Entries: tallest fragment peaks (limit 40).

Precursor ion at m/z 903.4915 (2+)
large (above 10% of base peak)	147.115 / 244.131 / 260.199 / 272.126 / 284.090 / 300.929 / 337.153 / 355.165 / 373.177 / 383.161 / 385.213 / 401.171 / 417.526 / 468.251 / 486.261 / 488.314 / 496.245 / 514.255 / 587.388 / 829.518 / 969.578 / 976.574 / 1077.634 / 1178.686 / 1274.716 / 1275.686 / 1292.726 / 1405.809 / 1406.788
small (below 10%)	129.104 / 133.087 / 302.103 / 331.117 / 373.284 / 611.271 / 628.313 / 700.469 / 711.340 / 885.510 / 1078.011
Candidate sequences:
* EN(+0.98)GVINTTFELVDIIK (98%)
Modified residues: deamidation on N2
Calculated monoisotopic mass: 1804.9458 Da
Share of listed intensity explained: 67%
Bond coverage: 13 of 15
Order not shown by the fragments: E1-G3
Identified fragments: 129.104: y1-H2O+ | 147.115: y1+ | 260.199: y2+ | 272.126: internal N(+0.98)GV | 284.090: b3-H2O+ | 302.103: b3+ | 373.177: a4+ | 373.284: y3+ | 383.161: b4-H2O+ | 385.213: internal N(+0.98)GVI | 401.171: b4+ | 486.261: a5+ | 488.314: y4+ | 496.245: b5-H2O+ | 514.255: b5+ | 587.388: y5+ | 611.271: b6-NH3+ | 700.469: y6+ | 711.340: b7-H2O+ | 829.518: y7+ | 976.574: y8+ | 1077.634: y9+ | 1178.686: y10+ | 1274.716: y11-H2O+ | 1275.686: y11-NH3+ | 1292.726: y11+ | 1405.809: y12+

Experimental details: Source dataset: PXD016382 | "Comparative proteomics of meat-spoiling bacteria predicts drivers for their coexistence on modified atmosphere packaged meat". The sample: material: bacterial cells; medium: meat simulation medium; time: exponential growth phase. Proteolytic enzyme: trypsin. For these measurements the instrument was Q Exactive HF-X and fragmentation was done by HCD.